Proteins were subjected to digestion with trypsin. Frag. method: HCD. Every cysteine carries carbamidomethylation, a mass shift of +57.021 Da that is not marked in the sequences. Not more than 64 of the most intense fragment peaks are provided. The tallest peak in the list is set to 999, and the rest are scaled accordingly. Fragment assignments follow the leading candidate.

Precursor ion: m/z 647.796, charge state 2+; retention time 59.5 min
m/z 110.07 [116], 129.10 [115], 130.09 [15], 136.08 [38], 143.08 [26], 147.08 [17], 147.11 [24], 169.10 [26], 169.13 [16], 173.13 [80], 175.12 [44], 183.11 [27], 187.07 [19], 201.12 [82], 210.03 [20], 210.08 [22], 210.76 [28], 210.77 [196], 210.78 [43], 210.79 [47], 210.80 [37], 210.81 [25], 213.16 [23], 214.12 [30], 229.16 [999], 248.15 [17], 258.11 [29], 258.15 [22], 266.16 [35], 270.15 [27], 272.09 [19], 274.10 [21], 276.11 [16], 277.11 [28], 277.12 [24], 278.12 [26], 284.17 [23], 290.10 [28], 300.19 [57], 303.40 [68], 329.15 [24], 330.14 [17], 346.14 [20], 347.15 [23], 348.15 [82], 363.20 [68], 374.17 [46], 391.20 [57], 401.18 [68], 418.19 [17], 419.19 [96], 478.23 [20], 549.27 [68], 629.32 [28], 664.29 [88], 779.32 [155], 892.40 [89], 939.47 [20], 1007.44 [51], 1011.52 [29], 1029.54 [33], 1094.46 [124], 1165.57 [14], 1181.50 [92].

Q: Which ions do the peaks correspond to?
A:
y1	175.12
y3	363.20
y4	478.23
y5	549.27
y6	664.29
y7	779.32
y8	892.40
y9	1007.44
y10	1094.46
y11	1181.50
b2	201.12
b2-H2O	183.11
b3-H2O	270.15
a2	173.13
int(SSD-H2O)	272.09
int(SSD)	290.10

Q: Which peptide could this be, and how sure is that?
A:
- LSSDLDDADTSR	near certain

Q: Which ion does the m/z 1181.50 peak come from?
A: m/z 1181.50 is labelled y11, which refers to the last 11 residues (SSDLDDADTSR), charge 1+.

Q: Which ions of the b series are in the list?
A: b2.

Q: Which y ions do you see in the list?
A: y1, y3, y4, y5, y6, y7, y8, y9, y10 and y11.

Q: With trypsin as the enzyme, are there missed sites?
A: No missed sites.